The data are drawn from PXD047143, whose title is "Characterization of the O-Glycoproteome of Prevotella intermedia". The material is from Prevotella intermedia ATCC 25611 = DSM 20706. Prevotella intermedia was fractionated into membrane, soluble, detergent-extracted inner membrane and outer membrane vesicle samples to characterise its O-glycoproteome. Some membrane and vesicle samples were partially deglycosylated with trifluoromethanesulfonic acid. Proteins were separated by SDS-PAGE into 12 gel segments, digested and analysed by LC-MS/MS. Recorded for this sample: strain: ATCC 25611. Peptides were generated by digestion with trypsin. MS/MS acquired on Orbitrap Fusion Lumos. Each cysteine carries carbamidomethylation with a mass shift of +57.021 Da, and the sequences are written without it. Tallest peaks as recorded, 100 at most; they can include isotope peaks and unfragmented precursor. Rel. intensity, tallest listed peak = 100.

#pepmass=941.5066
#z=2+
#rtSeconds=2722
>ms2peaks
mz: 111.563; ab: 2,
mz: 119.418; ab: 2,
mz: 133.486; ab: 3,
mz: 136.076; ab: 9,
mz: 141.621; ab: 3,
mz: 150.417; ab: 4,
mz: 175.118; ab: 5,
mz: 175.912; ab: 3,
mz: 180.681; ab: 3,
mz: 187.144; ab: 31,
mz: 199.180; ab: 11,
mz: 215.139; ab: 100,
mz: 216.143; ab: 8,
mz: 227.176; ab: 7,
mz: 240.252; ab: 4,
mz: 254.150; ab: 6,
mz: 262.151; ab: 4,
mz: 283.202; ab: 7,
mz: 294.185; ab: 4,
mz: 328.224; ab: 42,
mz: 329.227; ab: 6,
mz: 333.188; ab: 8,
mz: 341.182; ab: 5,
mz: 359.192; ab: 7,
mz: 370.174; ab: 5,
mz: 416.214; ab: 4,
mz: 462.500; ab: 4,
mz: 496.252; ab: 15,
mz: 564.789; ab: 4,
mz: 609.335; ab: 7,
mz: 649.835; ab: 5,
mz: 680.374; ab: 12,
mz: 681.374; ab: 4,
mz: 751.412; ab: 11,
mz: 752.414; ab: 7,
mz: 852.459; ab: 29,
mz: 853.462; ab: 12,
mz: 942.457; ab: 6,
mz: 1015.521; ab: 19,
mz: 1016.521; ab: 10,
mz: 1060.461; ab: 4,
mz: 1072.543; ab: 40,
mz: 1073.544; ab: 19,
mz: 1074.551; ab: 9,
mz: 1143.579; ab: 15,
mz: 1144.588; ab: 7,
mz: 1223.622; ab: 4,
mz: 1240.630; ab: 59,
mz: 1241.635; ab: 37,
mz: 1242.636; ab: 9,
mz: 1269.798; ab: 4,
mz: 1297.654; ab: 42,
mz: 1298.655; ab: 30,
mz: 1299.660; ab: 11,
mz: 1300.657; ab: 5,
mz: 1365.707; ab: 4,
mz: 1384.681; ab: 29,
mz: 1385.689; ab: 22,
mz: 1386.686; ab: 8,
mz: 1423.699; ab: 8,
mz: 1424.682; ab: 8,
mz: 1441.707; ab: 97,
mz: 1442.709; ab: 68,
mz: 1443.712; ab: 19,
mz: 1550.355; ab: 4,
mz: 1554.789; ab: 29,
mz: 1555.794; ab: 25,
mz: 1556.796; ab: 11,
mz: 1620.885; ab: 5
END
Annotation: 136.076 (imm(Y)) | 175.118 (y1) | 187.144 (a2) | 199.180 (int. LI-CO) | 215.139 (b2) | 216.143 (b2 M+1) | 227.176 (int. LI) | 262.151 (y2) | 328.224 (b3) | 329.227 (b3 M+1) | 333.188 (y3) | 496.252 (y4) | 609.335 (y5) | 680.374 (y6) | 681.374 (y6 M+1) | 751.412 (y7) | 752.414 (y7 M+1) | 852.459 (y8) | 853.462 (y8 M+1) | 1015.521 (y9) | 1016.521 (y9 M+1) | 1072.543 (y10) | 1073.544 (y10 M+1) | 1074.551 (y10 M+2) | 1143.579 (y11) | 1144.588 (y11 M+1) | 1240.630 (y12) | 1241.635 (y12 M+1) | 1242.636 (y12 M+2) | 1297.654 (y13) | 1298.655 (y13 M+1) | 1299.660 (y13 M+2) | 1300.657 (y13 M+3) | 1384.681 (y14) | 1385.689 (y14 M+1) | 1386.686 (y14 M+2) | 1423.699 (y15-H2O) | 1424.682 (y15-NH3) | 1441.707 (y15) | 1442.709 (y15 M+1) | 1443.712 (y15 M+2) | 1554.789 (y16) | 1555.794 (y16 M+1) | 1556.796 (y16 M+2)
Best match: TLIIGSGPAGYTAAIYASR
Match confidence: 99%
Mods: none | Monoisotopic mass: 1880.9996 Da | Precursor mass error: -0.5 ppm | Explained intensity: 90% | Bonds covered: 17 of 18 | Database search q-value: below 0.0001 | Measured neutral mass: 1880.999 Da